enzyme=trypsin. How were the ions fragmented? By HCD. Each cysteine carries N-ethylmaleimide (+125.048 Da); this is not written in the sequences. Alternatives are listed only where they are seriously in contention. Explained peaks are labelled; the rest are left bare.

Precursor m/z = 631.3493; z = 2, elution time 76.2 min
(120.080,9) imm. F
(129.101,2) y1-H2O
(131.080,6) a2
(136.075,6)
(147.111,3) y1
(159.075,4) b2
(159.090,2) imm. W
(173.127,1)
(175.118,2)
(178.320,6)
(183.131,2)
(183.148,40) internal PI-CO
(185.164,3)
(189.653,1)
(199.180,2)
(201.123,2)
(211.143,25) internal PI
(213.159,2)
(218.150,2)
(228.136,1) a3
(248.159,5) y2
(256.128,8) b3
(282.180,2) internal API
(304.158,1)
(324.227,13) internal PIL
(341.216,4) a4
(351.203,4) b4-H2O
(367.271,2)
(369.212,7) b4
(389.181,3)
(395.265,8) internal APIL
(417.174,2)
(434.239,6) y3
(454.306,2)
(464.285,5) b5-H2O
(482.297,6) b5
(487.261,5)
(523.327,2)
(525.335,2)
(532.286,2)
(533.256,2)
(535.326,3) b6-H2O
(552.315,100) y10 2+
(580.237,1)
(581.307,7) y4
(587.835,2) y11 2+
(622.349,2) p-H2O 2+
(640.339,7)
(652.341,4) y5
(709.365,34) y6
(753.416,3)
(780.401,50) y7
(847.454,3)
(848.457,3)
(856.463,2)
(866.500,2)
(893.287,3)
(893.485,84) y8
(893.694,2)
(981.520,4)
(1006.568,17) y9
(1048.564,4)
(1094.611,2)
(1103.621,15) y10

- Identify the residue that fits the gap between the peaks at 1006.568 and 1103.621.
  The observed gap, 97.053, agrees with the residue mass of proline (P), 97.053.

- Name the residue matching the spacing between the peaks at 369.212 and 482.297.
  Peak-to-peak difference 113.085; matches leucine or isoleucine (L/I), residue mass 113.084.

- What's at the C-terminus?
  Lysine, symbol K.

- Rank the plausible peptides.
  SAPILAGAFWTK
Reliability: 99%

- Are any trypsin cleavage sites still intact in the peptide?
  No missed cleavages.

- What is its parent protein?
  Ribosome 60S biogenesis N-terminal-domain containing protein (FGENESH: predicted gene_10.291, A0A0K3CKV2, Rhodotorula toruloides), residues 363 to 374; it is shared, with other genes numbering 2.

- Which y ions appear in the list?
  y1, y2, y3, y4, y5, y6, y7, y8, y9, y10 and y11.